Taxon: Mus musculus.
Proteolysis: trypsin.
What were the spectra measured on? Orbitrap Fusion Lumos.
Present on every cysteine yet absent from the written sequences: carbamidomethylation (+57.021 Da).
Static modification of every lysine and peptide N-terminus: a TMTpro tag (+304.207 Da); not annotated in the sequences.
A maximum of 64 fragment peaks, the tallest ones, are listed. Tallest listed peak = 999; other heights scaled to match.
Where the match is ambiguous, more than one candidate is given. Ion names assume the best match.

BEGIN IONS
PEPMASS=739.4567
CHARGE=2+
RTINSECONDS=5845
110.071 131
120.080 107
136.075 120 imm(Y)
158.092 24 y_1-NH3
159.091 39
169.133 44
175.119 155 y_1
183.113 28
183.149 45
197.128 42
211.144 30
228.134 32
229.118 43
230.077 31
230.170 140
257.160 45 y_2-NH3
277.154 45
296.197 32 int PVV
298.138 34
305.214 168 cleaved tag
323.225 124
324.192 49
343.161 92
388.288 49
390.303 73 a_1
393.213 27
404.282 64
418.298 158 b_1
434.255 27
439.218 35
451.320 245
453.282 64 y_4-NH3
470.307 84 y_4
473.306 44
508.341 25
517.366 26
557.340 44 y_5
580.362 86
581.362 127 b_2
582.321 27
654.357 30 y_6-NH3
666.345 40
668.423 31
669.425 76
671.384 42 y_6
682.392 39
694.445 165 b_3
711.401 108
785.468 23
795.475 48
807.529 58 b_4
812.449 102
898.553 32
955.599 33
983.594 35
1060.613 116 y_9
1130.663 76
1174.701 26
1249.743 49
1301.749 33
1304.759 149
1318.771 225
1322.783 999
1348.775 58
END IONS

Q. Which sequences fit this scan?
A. LYLINSPVVR
Confidence in the match: 0.99

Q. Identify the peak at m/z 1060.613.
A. Peak m/z 1060.613 -> y_9: the last 9 residues (YLINSPVVR), charge 1+.

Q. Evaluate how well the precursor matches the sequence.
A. By calculation the m/z is 739.4567, which means an error of 0.0 ppm.

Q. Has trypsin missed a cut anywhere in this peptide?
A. None.